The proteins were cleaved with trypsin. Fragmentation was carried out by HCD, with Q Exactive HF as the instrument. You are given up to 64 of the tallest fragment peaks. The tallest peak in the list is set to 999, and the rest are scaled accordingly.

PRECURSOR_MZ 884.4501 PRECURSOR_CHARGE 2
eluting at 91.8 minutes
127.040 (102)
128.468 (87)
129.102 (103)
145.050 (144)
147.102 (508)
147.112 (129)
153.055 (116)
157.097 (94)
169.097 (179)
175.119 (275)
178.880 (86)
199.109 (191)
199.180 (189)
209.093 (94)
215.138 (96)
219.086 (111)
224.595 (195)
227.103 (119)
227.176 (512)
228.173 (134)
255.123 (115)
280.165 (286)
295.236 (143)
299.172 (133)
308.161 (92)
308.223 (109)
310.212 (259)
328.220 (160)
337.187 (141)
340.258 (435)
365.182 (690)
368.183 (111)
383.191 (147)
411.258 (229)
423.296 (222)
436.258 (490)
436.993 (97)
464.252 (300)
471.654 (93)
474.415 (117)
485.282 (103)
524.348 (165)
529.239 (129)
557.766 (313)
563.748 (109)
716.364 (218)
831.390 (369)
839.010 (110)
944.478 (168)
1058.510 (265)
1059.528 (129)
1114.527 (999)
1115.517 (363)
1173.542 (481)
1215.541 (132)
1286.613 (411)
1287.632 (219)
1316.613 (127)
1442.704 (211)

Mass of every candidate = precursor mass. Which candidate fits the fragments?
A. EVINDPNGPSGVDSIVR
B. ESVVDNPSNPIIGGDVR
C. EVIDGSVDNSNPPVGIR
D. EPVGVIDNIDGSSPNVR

D, namely EPVGVIDNIDGSSPNVR. Count of matched b and y ions: 1 for A, 1 for B, 1 for C and 11 for D.

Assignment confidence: almost certain
Ions assigned: {"y1": 175.119, "a2": 199.109, "b2-H2O": 209.093, "b2": 227.103, "b3-H2O": 308.161, "b4-H2O": 365.182, "b4": 383.191, "b5-H2O": 464.252, "y4": 485.282, "y7": 716.364, "y8": 831.390, "y9": 944.478, "y10": 1058.510, "y11": 1173.542, "y12": 1286.613, "y14": 1442.704}